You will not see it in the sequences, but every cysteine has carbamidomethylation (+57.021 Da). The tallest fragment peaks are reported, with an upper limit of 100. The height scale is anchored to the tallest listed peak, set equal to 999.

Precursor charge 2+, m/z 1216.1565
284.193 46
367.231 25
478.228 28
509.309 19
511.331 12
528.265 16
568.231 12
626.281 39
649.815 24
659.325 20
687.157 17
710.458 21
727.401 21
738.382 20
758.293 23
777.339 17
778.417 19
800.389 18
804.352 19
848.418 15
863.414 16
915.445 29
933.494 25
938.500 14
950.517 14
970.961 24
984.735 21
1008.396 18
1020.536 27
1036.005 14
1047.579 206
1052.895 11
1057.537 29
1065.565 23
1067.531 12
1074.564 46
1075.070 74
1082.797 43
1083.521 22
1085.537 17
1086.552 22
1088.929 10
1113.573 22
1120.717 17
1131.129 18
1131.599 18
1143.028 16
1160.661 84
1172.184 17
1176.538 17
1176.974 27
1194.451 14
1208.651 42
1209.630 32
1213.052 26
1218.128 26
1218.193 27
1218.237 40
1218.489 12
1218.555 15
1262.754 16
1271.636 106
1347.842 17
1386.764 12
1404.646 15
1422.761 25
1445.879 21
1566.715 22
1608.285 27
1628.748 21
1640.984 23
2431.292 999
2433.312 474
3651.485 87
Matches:
- GILIGDGTGSDVSVIPLVLFSTDR (highly likely)
Mods: none | Error: -0.9 ppm | Bond coverage: 8 of 23 | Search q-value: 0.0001 | Protein: Anti-Mullerian hormone (amh, A0A674BJD0) | Residues: 259-282 | Observed mass: 2430.298 Da
Interpreted peaks:
b3	284.193
y4	478.228
b8	727.401
y6	738.382
y8-NH3	933.494
y8	950.517
y9	1047.579
y21-H2O++	1065.565
b12-H2O	1067.531
y21++	1074.564
y21++ M+1	1075.070
b12	1085.537
y10	1160.661
b14	1271.636
prec	2431.292

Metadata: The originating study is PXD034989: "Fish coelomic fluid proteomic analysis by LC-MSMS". The peptides come from proteins digested with trypsin. Analysis was carried out on timsTOF Pro.